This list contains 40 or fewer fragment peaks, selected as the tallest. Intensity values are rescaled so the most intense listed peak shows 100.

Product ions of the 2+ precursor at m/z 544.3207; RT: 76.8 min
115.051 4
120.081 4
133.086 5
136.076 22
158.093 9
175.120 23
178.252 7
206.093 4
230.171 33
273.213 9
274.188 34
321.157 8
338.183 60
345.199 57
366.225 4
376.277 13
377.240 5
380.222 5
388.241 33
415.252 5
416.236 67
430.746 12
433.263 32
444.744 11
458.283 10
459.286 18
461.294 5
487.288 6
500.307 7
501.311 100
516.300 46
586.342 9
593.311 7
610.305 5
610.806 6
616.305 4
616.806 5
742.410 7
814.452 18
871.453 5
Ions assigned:
175.120 y1 +R
274.188 y2 +V
345.199 b1 +[TMT6plex]-D
458.283 b2 +L
586.342 b3 +Q
814.452 b5 +LD
158.093 y1-NH3
230.171 tag ion
Peptide matches:
* [TMT6plex]-DLQLDVR, probability 95%
Modifications: a TMT 6/10/11-plex tag on the N-terminus
Mass error: +3.0 ppm
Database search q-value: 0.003
Species: Desulfitobacterium hafniense
Neutral mass: 1086.627 Da

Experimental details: Sampled organism(s): Desulfitobacterium hafniense DCB-2. The sample: strain: DCB-2; material: cells; extract: OFF-Gel peptide fraction; fraction: 01. Proteins were proteolysed with trypsin. MS/MS on Orbitrap Fusion Lumos, fragmentation by HCD.